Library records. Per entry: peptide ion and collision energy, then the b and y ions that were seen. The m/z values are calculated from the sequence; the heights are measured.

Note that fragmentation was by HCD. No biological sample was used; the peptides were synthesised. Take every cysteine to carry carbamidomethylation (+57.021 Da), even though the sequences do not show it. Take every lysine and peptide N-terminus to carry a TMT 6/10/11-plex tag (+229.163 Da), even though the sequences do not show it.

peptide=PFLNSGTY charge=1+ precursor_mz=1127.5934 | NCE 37
mz[327.223]=6 (b1+)
mz[474.291]=100 (b2+)
mz[587.375]=38 (b3+)
mz[701.418]=42 (b4+)
mz[788.450]=13 (b5+)
mz[845.472]=13 (b6+)
mz[946.520]=6 (b7+)

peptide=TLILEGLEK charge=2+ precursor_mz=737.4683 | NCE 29
mz[331.218]=34 (b1+)
mz[376.276]=55 (y1+)
mz[444.302]=62 (b2+)
mz[505.318]=37 (y2+)
mz[557.386]=88 (b3+)
mz[618.402]=7 (y3+)
mz[670.470]=60 (b4+)
mz[675.424]=96 (y4+)
mz[799.513]=93 (b5+)
mz[804.466]=63 (y5+)
mz[856.534]=16 (b6+)
mz[917.551]=100 (y6+)
mz[969.618]=27 (b7+)
mz[1030.635]=54 (y7+)
mz[1098.661]=42 (b8+)
mz[1143.719]=34 (y8+)

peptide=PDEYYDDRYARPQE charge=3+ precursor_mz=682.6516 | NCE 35
mz[148.060]=2 (y1+)
mz[276.119]=1 (y2+)
mz[373.172]=10 (y3+)
mz[442.250]=16 (b2+)
mz[460.241]=32 (y7++)
mz[517.754]=100 (y8++)
mz[529.273]=3 (y4+)
mz[571.292]=15 (b3+)
mz[575.268]=1 (y9++)
mz[600.310]=6 (y5+)
mz[642.291]=5 (b8++)
mz[656.799]=1 (y10++)
mz[723.822]=1 (b9++)
mz[734.356]=12 (b4+)
mz[738.331]=7 (y11++)
mz[759.341]=3 (b10++)
mz[763.373]=10 (y6+)
mz[802.852]=8 (y12++)
mz[860.366]=1 (y13++)
mz[885.918]=1 (b12++)
mz[897.419]=3 (b5+)
mz[919.474]=1 (y7+)
mz[1012.446]=25 (b6+)
mz[1127.473]=3 (b7+)

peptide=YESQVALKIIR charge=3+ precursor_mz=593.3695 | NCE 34
mz[175.119]=100 (y1+)
mz[288.203]=8 (y2+)
mz[379.776]=4 (y4++)
mz[393.234]=12 (b1+)
mz[401.287]=9 (y3+)
mz[436.318]=7 (y5++)
mz[471.837]=9 (y6++)
mz[521.371]=8 (y7++)
mz[522.276]=21 (b2+)
mz[585.400]=5 (y8++)
mz[609.308]=9 (b3+)
mz[628.916]=37 (y9++)
mz[689.411]=52 (b8++)
mz[693.438]=21 (y10++)
mz[737.367]=27 (b4+)
mz[745.953]=43 (b9++)
mz[758.545]=5 (y4+)
mz[802.495]=49 (b10++)
mz[836.435]=7 (b5+)
mz[871.629]=3 (y5+)
mz[907.472]=6 (b6+)
mz[942.666]=7 (y6+)
mz[1020.556]=2 (b7+)
mz[1041.735]=2 (y7+)